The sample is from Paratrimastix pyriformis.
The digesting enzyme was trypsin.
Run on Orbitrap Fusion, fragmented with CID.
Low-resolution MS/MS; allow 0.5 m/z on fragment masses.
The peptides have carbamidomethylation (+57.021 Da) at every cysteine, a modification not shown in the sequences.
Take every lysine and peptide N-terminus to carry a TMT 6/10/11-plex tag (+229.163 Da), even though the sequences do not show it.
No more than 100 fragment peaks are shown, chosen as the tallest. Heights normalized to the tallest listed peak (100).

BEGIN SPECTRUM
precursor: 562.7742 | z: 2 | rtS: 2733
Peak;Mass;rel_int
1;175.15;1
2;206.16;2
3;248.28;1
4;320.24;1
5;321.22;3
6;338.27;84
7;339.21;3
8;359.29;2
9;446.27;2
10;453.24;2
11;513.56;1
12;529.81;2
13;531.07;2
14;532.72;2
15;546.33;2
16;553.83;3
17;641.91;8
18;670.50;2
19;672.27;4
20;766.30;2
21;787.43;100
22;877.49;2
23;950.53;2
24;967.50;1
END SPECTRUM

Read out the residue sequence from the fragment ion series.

The 2+ precursor at m/z 562.7742 corresponds to a neutral mass of 1123.534 Da.

The y ions, taken from the C-terminus, build up from water plus a proton (19.018):
y1 175.15: +156.13 = R
y2 338.27: +163.12 = Y
y3 453.24: +114.97 = D
Taking the last y ion from MH+ leaves 671.30 = an unresolved gap

The b ions, taken from the N-terminus, build up from a proton (1.007):
b1 359.29: +358.28 = E with the terminal +229.16
b2 446.27: +86.98 = S
b4 672.27: +226.00 = tentatively E + P, or L/I + L/I, order unknown
b5 787.43: +115.16 = D
From the last b ion up to MH+ less water: 319.10 = tentatively R + Y, order unknown

Reading, N- to C-terminus: ES<226.00>DYR (unresolved stretches are given as masses).

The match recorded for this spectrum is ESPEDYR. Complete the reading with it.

Gap 226.00 -> PE (226.095)
Calculated mass 1123.535 Da; observed 1123.534 Da.

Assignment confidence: 0.99
Annotated peaks: 175.15 = y1+, 338.27 = y2+, 453.24 = y3+, 359.29 = b1+, 446.27 = b2+, 672.27 = b4+, 787.43 = b5+, 320.24 = y2-H2O+, 321.22 = y2-NH3+, 553.83 = parent-H2O++